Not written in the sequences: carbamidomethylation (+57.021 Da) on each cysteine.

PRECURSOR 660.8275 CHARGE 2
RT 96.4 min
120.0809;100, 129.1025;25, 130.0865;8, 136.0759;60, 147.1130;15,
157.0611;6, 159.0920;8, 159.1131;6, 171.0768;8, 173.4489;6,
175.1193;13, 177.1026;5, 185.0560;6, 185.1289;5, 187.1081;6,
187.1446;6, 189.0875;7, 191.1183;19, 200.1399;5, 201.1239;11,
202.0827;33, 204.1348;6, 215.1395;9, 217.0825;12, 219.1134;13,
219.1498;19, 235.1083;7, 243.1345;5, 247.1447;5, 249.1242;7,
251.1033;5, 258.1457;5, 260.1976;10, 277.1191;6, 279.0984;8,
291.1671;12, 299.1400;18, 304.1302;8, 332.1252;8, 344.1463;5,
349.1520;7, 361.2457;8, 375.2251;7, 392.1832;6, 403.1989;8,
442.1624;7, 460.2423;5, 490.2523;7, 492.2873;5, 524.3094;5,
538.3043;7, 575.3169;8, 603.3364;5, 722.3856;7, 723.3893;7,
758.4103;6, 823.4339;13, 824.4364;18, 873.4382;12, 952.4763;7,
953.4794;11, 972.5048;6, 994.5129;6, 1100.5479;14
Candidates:
1. SNFVDSFYTLK	very high
Error: +0.5 ppm
Explained intensity: 43%
Cleavages seen: 8 of 10
From protein: ATPase AAA-type core domain-containing protein (HMPREF0397_0949, D5RCL4)
Protein positions: 42-52
Taxon: Fusobacterium nucleatum
Precursor neutral mass: 1319.640 Da
Fragment matches: 147.1130 y1; 260.1976 y2; 361.2457 y3; 524.3094 y4; 758.4103 y6; 873.4382 y7; 972.5048 y8; 202.0827 b2; 349.1520 b3; 129.1025 y1-H2O; 130.0865 y1-NH3; 185.0560 b2-NH3; 332.1252 b3-NH3; 120.0809 F immonium; 136.0759 Y immonium

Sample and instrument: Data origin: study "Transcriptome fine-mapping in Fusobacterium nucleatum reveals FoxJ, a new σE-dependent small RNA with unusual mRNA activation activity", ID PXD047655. This sample is of Fusobacterium nucleatum subsp. nucleatum ATCC 23726 origin. Digestion was done with trypsin. The instrument in this experiment was Orbitrap Fusion; ions were fragmented by HCD.